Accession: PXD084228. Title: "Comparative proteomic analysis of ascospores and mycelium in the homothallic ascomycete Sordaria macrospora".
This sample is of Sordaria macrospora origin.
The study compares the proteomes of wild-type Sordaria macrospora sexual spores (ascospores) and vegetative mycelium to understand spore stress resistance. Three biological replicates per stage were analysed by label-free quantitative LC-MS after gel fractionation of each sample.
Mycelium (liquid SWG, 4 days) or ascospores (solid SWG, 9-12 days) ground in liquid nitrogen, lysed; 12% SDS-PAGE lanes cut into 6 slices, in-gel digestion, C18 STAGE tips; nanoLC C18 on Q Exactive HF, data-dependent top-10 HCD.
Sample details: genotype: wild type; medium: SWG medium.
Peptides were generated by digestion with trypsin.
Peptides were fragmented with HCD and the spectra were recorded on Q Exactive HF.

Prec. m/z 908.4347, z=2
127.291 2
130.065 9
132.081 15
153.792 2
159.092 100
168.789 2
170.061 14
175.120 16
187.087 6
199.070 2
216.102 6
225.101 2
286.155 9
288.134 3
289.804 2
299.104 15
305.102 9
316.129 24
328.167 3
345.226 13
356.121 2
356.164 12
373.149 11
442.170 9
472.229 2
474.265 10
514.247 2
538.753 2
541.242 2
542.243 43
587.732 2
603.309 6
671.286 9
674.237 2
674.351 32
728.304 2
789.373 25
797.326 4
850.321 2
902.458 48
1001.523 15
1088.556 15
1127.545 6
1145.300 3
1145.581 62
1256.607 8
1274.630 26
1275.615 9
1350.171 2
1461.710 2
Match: C(+39.99)LVWEGSVLDAEEGIR
Probability: 70%
Fragment ions:
y1 +R	175.120
y3 +GI	345.226
y4 +E	474.265
y5 +E	603.309
y6 +A	674.351
y7 +D	789.373
y8 +L	902.458
y9 +V	1001.523
y10 +S	1088.556
y11 +G	1145.581
y12 +E	1274.630
b3 +C(+39.99)LV	356.164
b4 +W	542.243
b5 +E	671.286
b6 +G	728.304
y12-H2O	1256.607
b7-H2O	797.326
a3	328.167
a4	514.247
internal VW	286.155
internal WE-CO	288.134
internal WE	316.129
internal WEG	373.149
Imm-W	159.092